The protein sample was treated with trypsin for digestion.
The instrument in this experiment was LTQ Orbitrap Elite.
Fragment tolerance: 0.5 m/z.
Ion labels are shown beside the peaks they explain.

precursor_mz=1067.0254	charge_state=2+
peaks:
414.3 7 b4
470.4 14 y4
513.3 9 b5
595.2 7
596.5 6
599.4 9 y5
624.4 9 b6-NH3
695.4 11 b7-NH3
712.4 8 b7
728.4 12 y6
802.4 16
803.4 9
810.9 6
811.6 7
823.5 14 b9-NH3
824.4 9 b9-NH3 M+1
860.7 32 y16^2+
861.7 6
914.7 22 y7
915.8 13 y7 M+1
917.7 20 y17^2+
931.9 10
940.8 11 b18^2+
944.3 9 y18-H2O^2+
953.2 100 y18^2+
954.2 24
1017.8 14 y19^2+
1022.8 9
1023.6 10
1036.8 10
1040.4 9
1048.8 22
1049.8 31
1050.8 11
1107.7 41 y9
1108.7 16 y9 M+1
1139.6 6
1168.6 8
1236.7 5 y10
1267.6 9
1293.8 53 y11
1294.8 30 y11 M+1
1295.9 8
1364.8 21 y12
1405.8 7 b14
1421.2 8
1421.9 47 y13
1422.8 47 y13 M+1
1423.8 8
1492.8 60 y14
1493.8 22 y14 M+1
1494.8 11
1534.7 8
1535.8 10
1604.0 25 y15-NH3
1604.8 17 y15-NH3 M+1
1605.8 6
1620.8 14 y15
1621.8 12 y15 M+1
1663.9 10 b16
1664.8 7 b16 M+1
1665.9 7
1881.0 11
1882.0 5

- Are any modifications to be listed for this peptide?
  Yes, as follows: a heavy SILAC label on K13 and a heavy SILAC label on K20.

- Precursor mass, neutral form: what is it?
  2132.036 Da, found by subtracting 1.00728 from the m/z and multiplying the difference by 2.

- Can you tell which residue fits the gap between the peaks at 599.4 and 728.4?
  The gap equals 129.0 and corresponds to glutamate (E), which has a residue mass of 129.0.

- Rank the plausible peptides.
  VEANVQAGAGEGK(+8.01)WEESEVK(+8.01), 99%

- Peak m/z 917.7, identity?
  You are looking at y17^2+ at m/z 917.7, which corresponds to the last 17 residues (NVQAGAGEGKWEESEVK), charge 2+.

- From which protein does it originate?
  AHNAK nucleoprotein (Ahnak, E9Q616), residues 5460 to 5479.

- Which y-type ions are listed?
  y4, y5, y6, y7, y9, y10, y11, y12, y13, y14, y15, y16, y17, y18 and y19.

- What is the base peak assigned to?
  Assignment for m/z 953.2: y18^2+, i.e. the last 18 residues (ANVQAGAGEGKWEESEVK), charge 2+.